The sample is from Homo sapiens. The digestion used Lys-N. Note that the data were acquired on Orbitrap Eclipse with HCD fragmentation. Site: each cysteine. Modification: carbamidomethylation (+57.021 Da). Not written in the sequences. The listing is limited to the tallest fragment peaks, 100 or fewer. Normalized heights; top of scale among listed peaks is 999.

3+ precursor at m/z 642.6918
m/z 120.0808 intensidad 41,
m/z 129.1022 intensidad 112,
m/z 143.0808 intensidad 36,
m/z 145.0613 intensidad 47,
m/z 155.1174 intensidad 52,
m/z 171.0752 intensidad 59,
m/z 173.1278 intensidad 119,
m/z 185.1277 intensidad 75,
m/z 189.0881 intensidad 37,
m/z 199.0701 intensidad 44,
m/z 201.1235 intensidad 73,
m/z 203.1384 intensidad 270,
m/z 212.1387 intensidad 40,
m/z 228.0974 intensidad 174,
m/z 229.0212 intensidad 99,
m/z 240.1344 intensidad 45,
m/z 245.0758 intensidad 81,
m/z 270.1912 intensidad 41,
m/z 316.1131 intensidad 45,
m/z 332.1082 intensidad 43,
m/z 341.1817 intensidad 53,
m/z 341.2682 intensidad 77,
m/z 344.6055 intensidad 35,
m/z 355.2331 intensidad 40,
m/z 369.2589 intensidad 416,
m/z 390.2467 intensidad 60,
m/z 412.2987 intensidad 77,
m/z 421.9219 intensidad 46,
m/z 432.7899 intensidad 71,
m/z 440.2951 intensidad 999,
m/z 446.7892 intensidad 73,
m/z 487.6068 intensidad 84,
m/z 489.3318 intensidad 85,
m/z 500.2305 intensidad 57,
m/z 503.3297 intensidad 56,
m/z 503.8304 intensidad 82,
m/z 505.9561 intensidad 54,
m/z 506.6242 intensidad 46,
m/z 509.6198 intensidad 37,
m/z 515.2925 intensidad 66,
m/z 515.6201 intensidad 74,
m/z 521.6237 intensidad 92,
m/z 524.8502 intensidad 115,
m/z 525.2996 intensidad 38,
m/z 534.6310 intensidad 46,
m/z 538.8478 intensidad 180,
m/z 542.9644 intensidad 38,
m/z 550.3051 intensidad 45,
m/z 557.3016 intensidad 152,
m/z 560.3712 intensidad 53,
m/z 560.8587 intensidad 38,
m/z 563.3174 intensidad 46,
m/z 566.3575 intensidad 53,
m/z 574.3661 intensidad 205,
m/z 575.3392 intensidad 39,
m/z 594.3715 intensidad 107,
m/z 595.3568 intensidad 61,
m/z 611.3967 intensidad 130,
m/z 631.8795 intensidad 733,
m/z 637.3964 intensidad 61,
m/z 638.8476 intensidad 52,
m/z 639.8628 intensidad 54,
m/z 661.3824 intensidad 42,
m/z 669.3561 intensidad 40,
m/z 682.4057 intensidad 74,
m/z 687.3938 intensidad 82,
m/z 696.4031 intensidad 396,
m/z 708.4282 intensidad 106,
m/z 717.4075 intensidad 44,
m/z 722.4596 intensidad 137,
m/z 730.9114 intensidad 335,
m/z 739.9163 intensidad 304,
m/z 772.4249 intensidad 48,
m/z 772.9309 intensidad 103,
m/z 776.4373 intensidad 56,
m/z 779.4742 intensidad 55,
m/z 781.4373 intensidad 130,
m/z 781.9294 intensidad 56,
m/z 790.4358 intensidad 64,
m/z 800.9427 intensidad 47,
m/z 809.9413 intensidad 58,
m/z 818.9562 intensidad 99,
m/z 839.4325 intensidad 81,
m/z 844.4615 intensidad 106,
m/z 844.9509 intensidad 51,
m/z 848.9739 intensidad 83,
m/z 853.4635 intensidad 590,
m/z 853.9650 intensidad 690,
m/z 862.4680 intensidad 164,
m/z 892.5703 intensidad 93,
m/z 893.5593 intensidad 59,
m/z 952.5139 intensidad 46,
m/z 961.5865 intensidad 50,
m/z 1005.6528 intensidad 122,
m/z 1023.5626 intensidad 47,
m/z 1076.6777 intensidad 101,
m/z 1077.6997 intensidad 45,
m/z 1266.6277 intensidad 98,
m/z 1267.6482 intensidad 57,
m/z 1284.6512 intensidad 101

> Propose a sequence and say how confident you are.
1. RIVAPGKGILAADESTGSIA 0.99

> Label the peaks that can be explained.
143.0808: internal AA
145.0613: internal GS
171.0752: internal ST-H2O
173.1278: internal SI-CO
185.1277: y2-H2O
189.0881: internal ST
201.1235: internal SI
203.1384: y2
212.1387: b4-NH3++
245.0758: internal DE
270.1912: b2
316.1131: internal ADE
332.1082: internal DES
341.2682: a3
355.2331: internal GILA
369.2589: b3
390.2467: b8++
412.2987: a4
440.2951: b4
446.7892: b9++
503.3297: b10++
538.8478: b11++
574.3661: b12++
594.3715: b6
631.8795: b13++
687.3938: b14-H2O++
696.4031: b14++
722.4596: b7
730.9114: b15-H2O++
739.9163: b15++
781.4373: b16-H2O++
781.9294: b16-NH3++
790.4358: b16++
809.9413: b17-H2O++
818.9562: b17++
853.4635: b18-H2O++
853.9650: b18-H2O++ iso1
862.4680: b18++
892.5703: b9
1005.6528: b10
1076.6777: b11

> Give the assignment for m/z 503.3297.
The ion b10++ accounts for m/z 503.3297: the first 10 residues (RIVAPGKGIL), charge 2+.